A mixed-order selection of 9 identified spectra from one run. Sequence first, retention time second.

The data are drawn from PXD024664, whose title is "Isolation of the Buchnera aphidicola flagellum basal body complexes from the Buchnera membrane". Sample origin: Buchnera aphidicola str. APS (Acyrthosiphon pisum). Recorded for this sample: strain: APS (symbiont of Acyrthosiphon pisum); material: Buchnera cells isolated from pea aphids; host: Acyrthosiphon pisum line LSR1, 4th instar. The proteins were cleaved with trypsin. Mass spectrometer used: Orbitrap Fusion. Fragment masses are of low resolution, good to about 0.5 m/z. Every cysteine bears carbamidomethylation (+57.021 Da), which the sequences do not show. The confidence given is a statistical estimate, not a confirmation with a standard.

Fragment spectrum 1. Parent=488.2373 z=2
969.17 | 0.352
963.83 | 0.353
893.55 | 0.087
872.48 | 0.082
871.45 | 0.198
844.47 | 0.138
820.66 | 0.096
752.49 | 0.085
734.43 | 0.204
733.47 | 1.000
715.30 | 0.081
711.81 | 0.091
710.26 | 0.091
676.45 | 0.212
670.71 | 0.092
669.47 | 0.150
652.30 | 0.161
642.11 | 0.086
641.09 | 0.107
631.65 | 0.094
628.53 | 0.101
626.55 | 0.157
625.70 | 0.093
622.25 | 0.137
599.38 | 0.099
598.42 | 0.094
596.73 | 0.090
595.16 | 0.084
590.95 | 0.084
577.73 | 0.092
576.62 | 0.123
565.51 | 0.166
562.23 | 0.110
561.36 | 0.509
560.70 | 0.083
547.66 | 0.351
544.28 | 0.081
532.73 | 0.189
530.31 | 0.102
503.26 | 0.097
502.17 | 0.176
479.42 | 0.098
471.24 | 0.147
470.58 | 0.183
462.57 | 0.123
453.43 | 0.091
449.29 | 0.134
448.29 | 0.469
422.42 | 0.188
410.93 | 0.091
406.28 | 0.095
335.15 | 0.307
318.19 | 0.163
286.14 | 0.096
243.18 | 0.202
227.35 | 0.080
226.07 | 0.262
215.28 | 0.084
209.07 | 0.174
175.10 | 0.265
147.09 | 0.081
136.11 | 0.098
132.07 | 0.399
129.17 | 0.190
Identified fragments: y1 +R at 175.10, y2 +C at 335.15, y3 +L at 448.29, y4 +L at 561.36, y5 +D at 676.45, y6 +G at 733.47, b2 +NQ at 243.18, y2-NH3 at 318.19, y7-NH3 at 844.47, b2-NH3 at 226.07, a2 at 215.28, parent-H2O 2+ at 479.42, y3 iso1 at 449.29, y4 iso1 at 562.23, y6 iso1 at 734.43
Call: NQGDLLCR
Posterior probability: 0.99
Retention time: 19.1 min

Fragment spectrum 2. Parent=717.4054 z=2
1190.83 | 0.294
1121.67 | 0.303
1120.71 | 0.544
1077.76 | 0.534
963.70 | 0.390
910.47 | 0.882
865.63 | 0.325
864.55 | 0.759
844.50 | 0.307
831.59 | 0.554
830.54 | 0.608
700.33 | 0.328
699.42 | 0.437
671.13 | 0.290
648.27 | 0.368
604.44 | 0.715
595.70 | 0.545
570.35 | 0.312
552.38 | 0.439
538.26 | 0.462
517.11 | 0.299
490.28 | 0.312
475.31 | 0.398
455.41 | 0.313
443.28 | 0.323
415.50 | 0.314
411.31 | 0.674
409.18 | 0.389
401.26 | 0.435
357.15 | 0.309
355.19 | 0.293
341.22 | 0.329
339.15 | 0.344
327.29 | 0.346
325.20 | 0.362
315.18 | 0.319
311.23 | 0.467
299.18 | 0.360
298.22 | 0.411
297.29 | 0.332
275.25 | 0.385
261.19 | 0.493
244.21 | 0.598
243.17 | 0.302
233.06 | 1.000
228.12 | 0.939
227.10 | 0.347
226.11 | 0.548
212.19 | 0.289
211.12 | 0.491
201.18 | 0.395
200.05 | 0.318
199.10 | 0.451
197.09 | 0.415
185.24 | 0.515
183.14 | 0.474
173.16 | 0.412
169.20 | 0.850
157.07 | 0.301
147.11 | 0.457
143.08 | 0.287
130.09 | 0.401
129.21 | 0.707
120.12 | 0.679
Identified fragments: y1 +K at 147.11, y2 +K at 275.25, y4 +SI at 475.31, y5 +E at 604.44, y7 +FL at 864.55, y8 +V at 963.70, y9 +N at 1077.76, y10 +L at 1190.83, b2 +EN at 244.21, b3 +L at 357.15, b5 +NV at 570.35, b7 +FL at 830.54, y1-H2O at 129.21, b2-H2O at 226.11, b5-H2O at 552.38, imm(F) at 120.12, y7 iso1 at 865.63
Call: ENLNVFLESIKK
Posterior probability: 0.99
Retention time: 37.5 min

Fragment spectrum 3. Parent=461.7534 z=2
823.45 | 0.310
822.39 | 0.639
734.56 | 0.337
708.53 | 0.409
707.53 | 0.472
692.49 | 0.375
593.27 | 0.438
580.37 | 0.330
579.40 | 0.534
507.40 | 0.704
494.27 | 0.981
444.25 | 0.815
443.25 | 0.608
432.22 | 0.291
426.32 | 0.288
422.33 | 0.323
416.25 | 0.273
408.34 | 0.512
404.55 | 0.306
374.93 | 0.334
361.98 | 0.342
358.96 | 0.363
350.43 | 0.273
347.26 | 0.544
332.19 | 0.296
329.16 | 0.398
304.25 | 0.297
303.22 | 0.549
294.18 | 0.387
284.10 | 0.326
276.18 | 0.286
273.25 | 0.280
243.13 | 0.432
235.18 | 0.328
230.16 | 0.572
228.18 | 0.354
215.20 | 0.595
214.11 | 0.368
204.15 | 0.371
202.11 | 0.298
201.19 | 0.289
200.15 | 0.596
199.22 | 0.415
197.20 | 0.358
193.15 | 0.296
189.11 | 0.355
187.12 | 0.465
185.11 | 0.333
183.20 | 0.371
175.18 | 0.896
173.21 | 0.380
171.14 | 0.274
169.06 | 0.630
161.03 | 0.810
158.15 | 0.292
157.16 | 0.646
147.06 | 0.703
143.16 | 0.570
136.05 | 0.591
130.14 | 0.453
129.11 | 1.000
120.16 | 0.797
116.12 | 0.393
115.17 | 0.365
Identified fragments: y1 +K at 147.06, y2 +F at 294.18, y3 +N at 408.34, y4 +V at 507.40, y6 +NI at 734.56, b2 +TS at 189.11, b3 +N at 303.22, b4 +I at 416.25, y2-H2O at 276.18, b2-H2O at 171.14, a2 at 161.03, imm(F) at 120.16
Call: TSNIVNFK
Posterior probability: 0.99
Retention time: 21.9 min

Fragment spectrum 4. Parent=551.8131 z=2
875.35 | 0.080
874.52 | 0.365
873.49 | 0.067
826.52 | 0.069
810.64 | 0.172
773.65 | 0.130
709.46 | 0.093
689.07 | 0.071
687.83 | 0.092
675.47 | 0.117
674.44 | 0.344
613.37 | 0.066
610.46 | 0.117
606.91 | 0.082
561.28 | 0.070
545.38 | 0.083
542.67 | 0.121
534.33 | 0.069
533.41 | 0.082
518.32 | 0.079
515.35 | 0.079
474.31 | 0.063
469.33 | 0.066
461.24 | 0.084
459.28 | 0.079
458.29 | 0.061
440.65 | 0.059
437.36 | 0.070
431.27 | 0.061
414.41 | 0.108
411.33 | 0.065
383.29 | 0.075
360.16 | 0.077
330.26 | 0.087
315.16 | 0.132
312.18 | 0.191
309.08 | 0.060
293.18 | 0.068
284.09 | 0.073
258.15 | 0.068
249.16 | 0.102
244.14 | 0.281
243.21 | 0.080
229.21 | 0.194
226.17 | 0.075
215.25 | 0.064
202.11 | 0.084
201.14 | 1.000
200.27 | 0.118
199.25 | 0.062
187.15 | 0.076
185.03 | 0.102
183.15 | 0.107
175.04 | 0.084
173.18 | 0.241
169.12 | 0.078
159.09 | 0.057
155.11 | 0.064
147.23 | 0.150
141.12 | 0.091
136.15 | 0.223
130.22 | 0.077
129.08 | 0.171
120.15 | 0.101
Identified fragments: y1 +K at 147.23, y2 +P at 244.14, y3 +A at 315.16, y4 +V at 414.41, y5 +M(ox) at 561.28, y6 +I at 674.44, y7 +V at 773.65, y8 +T at 874.52, b2 +DI at 229.21, b3 +T at 330.26, y1-H2O at 129.08, y2-H2O at 226.17, b3-H2O at 312.18, b4-H2O at 411.33, a2 at 201.14, y6 iso1 at 675.47, y8 iso1 at 875.35
Call: DITVIM(ox)VAPK
Posterior probability: 0.99
Retention time: 30.4 min

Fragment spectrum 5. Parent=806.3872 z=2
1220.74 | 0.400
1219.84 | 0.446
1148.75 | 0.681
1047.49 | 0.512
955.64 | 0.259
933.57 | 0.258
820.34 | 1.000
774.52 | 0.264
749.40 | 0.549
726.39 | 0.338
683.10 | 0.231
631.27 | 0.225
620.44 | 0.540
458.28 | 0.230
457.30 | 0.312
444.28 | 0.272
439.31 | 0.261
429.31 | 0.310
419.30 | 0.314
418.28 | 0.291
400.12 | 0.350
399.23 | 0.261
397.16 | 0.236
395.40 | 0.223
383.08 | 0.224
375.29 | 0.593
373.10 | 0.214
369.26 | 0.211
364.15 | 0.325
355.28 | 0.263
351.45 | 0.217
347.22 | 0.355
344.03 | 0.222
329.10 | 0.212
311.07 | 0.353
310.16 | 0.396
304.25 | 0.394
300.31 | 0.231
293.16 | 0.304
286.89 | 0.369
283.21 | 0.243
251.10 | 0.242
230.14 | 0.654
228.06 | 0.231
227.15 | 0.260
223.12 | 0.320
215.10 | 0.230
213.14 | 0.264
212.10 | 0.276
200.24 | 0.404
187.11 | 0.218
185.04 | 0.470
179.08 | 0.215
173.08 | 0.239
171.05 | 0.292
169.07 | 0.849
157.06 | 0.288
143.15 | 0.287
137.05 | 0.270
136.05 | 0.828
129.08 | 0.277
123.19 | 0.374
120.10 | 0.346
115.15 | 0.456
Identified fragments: y2 +YK at 310.16, y3 +F at 457.30, y4 +Y at 620.44, y5 +E at 749.40, y6 +A at 820.34, y7 +I at 933.57, y8 +N at 1047.49, y9 +T at 1148.75, y10 +A at 1219.84, b2 +AA at 143.15, b3 +S at 230.14, y1-H2O at 129.08, y3-H2O at 439.31, y11-H2O 2+ at 683.10, b3-H2O at 212.10, b4-H2O at 375.29, b8-H2O at 774.52, a2 at 115.15, imm(F) at 120.10, imm(Y) at 136.05, y10 iso1 at 1220.74
Call: AASYATNIAEYFYK
Posterior probability: 0.99
Retention time: 43.5 min

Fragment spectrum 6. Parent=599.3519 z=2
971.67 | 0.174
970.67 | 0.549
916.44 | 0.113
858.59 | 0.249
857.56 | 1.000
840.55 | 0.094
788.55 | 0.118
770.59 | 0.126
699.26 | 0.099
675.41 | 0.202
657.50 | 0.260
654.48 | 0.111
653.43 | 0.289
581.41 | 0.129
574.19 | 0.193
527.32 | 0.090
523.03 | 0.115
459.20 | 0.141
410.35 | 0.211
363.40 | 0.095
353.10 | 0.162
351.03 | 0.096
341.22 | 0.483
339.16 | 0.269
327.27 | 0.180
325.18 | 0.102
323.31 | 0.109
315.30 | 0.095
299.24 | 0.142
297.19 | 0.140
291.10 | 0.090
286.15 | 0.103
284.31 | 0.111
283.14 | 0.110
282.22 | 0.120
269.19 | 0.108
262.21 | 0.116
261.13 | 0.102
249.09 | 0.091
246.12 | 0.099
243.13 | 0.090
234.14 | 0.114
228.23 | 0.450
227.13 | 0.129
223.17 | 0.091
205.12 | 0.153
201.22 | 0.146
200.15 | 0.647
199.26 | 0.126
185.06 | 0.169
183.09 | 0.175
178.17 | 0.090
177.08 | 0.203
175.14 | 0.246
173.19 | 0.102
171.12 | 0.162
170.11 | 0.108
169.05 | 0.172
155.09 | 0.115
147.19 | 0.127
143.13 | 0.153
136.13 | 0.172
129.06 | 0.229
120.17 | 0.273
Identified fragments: y1 +R at 175.14, y2 +A at 246.12, y6 at 657.50, y7 +I at 770.59, y8 +S at 857.56, y9 +I at 970.67, b2 +NL at 228.23, b3 +I at 341.22, y8-NH3 at 840.55, b3-H2O at 323.31, b4-H2O at 410.35, a2 at 200.15, y8 iso1 at 858.59, y9 iso1 at 971.67
Call: NLISINSPIAR
Posterior probability: 0.99
Retention time: 33.6 min

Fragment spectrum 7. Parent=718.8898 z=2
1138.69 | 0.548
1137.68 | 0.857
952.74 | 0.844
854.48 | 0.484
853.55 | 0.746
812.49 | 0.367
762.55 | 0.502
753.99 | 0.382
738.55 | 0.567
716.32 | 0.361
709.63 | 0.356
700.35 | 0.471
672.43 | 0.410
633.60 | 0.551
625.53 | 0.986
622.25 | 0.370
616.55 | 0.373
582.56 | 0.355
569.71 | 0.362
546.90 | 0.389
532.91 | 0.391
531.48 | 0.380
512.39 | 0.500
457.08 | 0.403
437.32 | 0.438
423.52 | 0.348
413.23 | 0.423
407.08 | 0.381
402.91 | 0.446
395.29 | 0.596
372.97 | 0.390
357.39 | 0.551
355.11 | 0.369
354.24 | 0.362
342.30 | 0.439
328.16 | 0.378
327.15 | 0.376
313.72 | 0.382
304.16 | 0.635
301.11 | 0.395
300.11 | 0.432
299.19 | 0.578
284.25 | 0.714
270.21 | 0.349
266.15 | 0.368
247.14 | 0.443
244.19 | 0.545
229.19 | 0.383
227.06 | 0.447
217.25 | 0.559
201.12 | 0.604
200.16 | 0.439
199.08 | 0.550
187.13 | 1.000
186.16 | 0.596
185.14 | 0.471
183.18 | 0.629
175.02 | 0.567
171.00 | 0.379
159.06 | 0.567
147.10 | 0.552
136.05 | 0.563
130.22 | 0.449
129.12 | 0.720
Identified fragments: y1 +K at 147.10, y2 +H at 284.25, y3 +E at 413.23, y4 +V at 512.39, y5 +L at 625.53, y6 +I at 738.55, y7 +D at 853.55, y8 +V at 952.74, y10 +GQ at 1137.68, b2 +DA at 187.13, b4 +LG at 357.39, b8 at 812.49, a2 at 159.06, y7 iso1 at 854.48, y10 iso1 at 1138.69
Call: DALGQVDILVEHK
Posterior probability: 0.99
Retention time: 36.4 min

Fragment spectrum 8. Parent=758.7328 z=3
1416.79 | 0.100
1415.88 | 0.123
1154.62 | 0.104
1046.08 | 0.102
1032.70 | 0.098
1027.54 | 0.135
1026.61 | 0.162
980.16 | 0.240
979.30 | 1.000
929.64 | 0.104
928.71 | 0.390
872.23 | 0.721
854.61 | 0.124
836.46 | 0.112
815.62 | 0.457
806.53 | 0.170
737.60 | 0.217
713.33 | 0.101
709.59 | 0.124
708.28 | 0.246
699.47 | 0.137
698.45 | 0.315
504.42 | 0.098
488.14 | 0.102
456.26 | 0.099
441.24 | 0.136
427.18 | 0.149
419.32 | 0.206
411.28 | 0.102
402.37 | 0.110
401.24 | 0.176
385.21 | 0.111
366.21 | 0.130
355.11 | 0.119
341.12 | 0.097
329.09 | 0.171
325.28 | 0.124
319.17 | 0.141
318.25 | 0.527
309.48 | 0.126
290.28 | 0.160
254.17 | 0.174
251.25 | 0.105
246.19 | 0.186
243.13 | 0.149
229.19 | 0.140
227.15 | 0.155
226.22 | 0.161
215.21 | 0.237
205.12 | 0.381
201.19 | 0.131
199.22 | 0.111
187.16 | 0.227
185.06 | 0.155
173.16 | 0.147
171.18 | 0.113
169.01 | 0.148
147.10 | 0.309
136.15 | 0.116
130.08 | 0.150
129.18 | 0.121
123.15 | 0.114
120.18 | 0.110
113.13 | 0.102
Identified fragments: y1 +K at 147.10, y2 +V at 246.19, y6 at 698.45, y7 +R at 854.61, y9 +TA at 1026.61, y10 +Q at 1154.62, y12 +NF at 1415.88, y12 2+ at 708.28, y14 2+ +DV at 815.62, y15 2+ +L at 872.23, y16 2+ +I at 928.71, y17 2+ +T at 979.30, b2 +M(ox)G at 205.12, b3 +I at 318.25, b4 +T at 419.32, y1-H2O at 129.18, y2-NH3 at 229.19, y14-H2O 2+ at 806.53, b2-H2O at 187.16, b4-H2O at 401.24, a3 at 290.28, y4 or a5 at 504.42, y6 iso1 at 699.47, y9 iso1 at 1027.54, y12 iso1 at 1416.79
Call: M(ox)GITILDVNFQTARPPEEVK
Posterior probability: 0.99
Retention time: 40.7 min

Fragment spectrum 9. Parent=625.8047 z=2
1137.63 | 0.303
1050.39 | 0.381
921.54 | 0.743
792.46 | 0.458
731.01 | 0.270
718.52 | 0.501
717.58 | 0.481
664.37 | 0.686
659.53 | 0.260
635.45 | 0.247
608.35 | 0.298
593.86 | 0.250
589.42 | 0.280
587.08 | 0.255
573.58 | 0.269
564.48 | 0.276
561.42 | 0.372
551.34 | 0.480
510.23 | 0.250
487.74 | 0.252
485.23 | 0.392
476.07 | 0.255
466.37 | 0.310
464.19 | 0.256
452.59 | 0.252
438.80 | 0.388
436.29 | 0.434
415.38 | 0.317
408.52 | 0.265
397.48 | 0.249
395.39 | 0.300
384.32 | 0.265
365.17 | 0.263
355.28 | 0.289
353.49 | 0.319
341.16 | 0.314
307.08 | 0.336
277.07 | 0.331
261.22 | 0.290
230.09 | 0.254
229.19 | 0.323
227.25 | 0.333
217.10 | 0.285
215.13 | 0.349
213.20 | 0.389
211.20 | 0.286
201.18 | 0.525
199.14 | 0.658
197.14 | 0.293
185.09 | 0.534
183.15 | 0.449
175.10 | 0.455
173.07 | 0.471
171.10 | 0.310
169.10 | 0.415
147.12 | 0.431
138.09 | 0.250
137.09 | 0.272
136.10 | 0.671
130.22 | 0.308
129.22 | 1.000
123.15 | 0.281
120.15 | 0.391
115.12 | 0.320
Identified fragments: y1 +R at 175.10, y3 +NF at 436.29, y4 +D at 551.34, y5 +I at 664.37, y6 +Q at 792.46, y7 +E at 921.54, y8 +E at 1050.39, y9 +S at 1137.63, b2 +LS at 201.18, b2-H2O at 183.15, a2 at 173.07, imm(F) at 120.15
Call: LSEEQIDNFR
Posterior probability: 0.99
Retention time: 28.1 min